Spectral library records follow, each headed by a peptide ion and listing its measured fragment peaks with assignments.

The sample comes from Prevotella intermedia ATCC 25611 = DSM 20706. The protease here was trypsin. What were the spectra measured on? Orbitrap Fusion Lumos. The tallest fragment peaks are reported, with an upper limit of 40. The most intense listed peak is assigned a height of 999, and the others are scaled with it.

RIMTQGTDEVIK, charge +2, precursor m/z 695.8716
102.055 78 imm(E)
129.102 307 y1-H2O
130.086 220 y1-NH3
147.113 551 y1
157.108 28
183.149 65
185.165 27
211.144 30
242.186 66 y2-H2O
245.077 92 int. DE
260.197 492 y2
359.265 96 y3
401.233 87 b3
403.146 30 int. GTDE
443.217 70 b8-H2O++
452.221 63 b8++
470.297 30 y4-H2O
488.308 154 y4
502.281 54 b4
502.745 28
507.737 60 b9-H2O++
516.743 100 b9++
566.277 28 b10++
630.339 123 b5
674.361 29
686.868 31 parent-H2O++
687.361 209 b6
761.406 32 y7
788.408 96 b7
886.409 53 b8-NH3
903.435 538 b8
1004.482 88 a9
1015.453 69 b9-NH3
1032.477 999 b9
1103.551 235 a10
1114.524 46 b10-NH3
1131.546 777 b10
1216.634 220 y11-H2O
1244.628 287 b11
1262.644 31
Reliability: near certain, 99%

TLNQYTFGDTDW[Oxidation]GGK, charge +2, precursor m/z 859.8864
129.102 68 y1-H2O
132.077 208
136.076 111 imm(Y)
147.113 70 y1
187.145 814 a2
204.135 94 y2
213.275 63
215.140 339 b2
226.083 161
228.135 91 int. LN
243.109 464 int. NQ
261.156 168 y3
299.141 73
315.041 69
329.183 235 b3
346.209 152
352.775 67
406.174 173 int. NQY
419.751 67
445.221 999 y4-H2O
457.242 116 b4
463.232 257 y4
472.183 124
495.457 78
578.257 120 y5
601.335 64
619.450 71
621.302 90
679.306 309 y6
736.434 63
851.355 614 y8
938.484 89
980.416 114 y9-H2O
998.424 506 y9
1081.457 143 y10-H2O
1082.465 179 y10-H2O isotope
1099.471 721 y10
1244.526 88 y11-H2O
1262.534 400 y11
1374.572 162
Reliability: very likely, 90%